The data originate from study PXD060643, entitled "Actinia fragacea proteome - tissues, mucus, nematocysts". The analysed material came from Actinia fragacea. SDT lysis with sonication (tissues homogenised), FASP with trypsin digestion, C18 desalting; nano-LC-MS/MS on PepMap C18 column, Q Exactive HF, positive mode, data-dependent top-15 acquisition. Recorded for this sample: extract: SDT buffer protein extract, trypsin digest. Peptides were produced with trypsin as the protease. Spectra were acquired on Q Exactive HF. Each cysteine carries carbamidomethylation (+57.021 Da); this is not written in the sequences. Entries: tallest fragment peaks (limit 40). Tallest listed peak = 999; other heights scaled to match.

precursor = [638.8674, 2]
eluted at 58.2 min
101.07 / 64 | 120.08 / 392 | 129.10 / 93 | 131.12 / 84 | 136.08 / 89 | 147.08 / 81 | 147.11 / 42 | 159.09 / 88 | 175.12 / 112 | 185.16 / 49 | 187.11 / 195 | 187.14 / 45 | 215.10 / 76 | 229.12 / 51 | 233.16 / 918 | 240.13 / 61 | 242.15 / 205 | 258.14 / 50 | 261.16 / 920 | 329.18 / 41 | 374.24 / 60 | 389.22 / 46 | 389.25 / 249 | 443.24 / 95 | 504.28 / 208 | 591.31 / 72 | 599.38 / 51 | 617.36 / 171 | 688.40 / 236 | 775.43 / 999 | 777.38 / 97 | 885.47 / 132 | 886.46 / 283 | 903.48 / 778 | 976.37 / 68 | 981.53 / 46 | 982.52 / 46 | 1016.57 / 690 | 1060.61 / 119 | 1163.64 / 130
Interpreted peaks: 775.43 = y7, 261.16 = b2, 233.16 = a2, 903.48 = y8, 1016.57 = y9, 120.08 = Imm-F, 886.46 = y8-17, 389.25 = y3, 688.40 = y6, 504.28 = y4, 242.15 = int(IQ), 617.36 = y5, 885.47 = y8-18, 1163.64 = y10, 175.12 = y1, 443.24 = y8-18(2+), 101.07 = Imm-Q, 374.24 = b3, 229.12 = int(ID), 389.22 = int(FIQ), 329.18 = int(IQS)
Candidate peptides:
1. IFIQSAIDTLR 99%
Monoisotopic mass: 1275.7187 Da
Error: +1.2 ppm
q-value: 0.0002
Neutral mass: 1275.720 Da
Stretches of unproven order: T9-L10